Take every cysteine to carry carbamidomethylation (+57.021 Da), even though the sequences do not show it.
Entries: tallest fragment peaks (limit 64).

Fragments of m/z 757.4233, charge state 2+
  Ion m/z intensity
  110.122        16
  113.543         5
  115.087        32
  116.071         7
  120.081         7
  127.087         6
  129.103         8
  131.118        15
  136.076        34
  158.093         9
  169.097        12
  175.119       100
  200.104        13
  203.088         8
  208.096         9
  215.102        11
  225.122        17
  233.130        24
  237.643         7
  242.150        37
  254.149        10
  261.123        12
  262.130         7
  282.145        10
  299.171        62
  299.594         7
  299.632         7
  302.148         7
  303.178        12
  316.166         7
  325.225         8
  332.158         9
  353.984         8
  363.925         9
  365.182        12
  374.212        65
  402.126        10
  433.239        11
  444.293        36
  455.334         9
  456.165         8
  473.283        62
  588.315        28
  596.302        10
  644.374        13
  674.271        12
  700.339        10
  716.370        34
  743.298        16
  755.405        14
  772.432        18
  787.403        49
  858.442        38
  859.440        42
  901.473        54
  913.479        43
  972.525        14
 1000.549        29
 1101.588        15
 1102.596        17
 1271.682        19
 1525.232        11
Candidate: IQGLTVEQAEAVVR as its M+1 isotope (prob. 90%)
Elemental formula: C65H113N19O22
Explained intensity: 34%
Bond coverage: 9 of 13
Labelled peaks:
mz,ion
158.093,y(1)-NH3
175.119,y(1)
225.122,b(2)-NH3
242.150,b(2)
282.145,b(3)-NH3
299.171,b(3)
444.293,y(4)
644.374,y(6)
755.405,y(7)-NH3
772.432,y(7)
901.473,y(8)
1000.549,y(9)
1101.588,y(10)
1102.596,y(10) 13C

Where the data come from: Sample source (organism): Homo sapiens. Which fragmentation method? HCD.